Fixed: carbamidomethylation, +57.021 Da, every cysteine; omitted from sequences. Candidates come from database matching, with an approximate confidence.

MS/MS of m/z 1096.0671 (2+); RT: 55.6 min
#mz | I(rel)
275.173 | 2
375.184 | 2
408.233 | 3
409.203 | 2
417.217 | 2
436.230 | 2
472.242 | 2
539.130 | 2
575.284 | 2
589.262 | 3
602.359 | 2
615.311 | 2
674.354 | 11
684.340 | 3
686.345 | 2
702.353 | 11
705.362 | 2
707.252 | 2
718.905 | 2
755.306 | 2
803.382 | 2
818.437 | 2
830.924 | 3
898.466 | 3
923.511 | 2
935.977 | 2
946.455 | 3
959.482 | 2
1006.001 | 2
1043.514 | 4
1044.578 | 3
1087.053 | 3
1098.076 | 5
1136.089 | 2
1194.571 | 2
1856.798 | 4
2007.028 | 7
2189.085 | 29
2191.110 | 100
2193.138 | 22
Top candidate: LASYN(-17.03)GIPVSQFLSEDVLQK - tentative
Measured neutral mass: 2190.120 Da
Fragment annotation:
ion	m/z
y2	275.173
y5	602.359
y7	818.437
y18	2007.028
b6	589.262
b7	702.353
b9	898.466
b4-H2O	417.217
b7-H2O	684.340
a7	674.354
precursor-H2O^2	1087.053

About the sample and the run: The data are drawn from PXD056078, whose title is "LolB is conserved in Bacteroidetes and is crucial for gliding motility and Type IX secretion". Species: Flavobacterium johnsoniae. enzyme=trypsin. The data come from timsTOF Pro.